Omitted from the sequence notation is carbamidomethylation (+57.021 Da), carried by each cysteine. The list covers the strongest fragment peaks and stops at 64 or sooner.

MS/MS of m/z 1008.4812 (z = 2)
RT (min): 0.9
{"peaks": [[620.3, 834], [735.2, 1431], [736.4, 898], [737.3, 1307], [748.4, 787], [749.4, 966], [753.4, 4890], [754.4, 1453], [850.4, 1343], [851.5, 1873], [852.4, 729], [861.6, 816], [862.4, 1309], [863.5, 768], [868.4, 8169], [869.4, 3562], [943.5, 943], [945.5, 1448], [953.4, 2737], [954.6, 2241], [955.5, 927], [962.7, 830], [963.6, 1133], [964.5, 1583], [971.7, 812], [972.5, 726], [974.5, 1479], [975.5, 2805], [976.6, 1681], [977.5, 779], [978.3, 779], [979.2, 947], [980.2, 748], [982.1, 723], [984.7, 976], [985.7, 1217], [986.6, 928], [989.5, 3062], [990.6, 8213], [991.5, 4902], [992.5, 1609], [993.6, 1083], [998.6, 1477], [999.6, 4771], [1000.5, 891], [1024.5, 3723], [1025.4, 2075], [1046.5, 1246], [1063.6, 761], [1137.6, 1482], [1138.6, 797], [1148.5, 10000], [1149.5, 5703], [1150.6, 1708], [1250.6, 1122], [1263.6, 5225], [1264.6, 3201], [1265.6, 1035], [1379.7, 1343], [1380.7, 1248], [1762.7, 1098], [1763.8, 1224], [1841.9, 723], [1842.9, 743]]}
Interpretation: RPSLSPDDAGCQALMIER
ID confidence: 90%
Next best: QEEHIELIASENYTSPR (confidence 5%)
More than one sequence is compatible with the scan.
Calculated monoisotopic mass: 2014.9564 Da | Precursor error: -4.3 ppm | Share of listed intensity explained: 43% | Backbone bonds with an ion: 3 of 17 | Neutral mass: 2014.948 Da | Order taken from the database: R1-P2, S3-D7, A9-R18
Interpreted peaks (first sequence): 620.3 [b6-H2O+], 753.4 [b7+], 754.4 [b7+ M+1], 850.4 [b8-H2O+], 851.5 [b8-NH3+], 852.4 [b8-NH3+ M+1], 868.4 [b8+], 869.4 [b8+ M+1], 978.3 [b10-H2O+], 999.6 [precursor-H2O++], 1148.5 [y10+], 1149.5 [y10+ M+1], 1263.6 [y11+], 1264.6 [y11+ M+1], 1762.7 [y16+], 1763.8 [y16+ M+1]

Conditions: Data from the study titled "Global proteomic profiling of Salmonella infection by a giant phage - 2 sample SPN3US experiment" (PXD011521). Protein cleavage by trypsin. Measurements were performed with LTQ Orbitrap Velos as the instrument. Fragment tolerance: 0.5 m/z.